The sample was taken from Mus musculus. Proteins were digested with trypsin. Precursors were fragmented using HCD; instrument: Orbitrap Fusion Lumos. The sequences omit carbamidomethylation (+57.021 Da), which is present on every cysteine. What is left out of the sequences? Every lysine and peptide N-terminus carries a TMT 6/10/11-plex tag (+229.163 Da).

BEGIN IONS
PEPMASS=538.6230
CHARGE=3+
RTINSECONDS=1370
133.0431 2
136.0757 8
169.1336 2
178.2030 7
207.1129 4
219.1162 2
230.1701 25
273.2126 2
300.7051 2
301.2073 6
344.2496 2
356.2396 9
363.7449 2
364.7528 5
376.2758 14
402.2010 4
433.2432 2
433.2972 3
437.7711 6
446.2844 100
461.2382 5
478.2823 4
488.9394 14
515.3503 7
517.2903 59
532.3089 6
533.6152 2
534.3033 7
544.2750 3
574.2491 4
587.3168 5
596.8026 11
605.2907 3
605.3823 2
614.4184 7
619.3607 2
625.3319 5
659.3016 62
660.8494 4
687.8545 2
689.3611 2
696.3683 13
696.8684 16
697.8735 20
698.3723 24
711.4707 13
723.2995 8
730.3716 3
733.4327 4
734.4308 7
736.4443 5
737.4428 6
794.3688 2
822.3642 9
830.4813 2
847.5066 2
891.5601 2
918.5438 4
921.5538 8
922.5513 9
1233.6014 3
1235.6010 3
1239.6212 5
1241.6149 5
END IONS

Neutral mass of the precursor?
Neutral mass = 3 × (m/z − 1.00728) = 1612.847 Da.

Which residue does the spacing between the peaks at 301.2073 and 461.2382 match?
Here the gap is 160.0309, a match for cysteine (C) with carbamidomethylation with its residue mass of 160.0306.

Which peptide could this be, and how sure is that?
ACM[+15.9949]DYPVRK, 0.99

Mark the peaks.
| m/z | ion |
|---|---|
| 133.04 | Imm-C(cam) |
| 136.08 | Imm-Y |
| 230.17 | intact tag |
| 273.21 | a1 |
| 301.21 | b1 |
| 356.24 | y4-NH3++ |
| 364.75 | y4++ |
| 376.28 | y1 |
| 433.24 | a2 |
| 437.77 | y5-NH3++ |
| 446.28 | y5++ |
| 461.24 | b2 |
| 515.35 | y2-NH3 |
| 517.29 | precursor-CH4SO+++ |
| 544.28 | b3-CH4SO |
| 614.42 | y3-NH3 |
| 659.30 | b4-CH4SO |
| 711.47 | y4-NH3 |
| 723.30 | b4 |
| 822.36 | b5-CH4SO |
| 891.56 | y5 |

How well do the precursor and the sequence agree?
From the calculated m/z, 538.6230, an error of 0.0 ppm follows.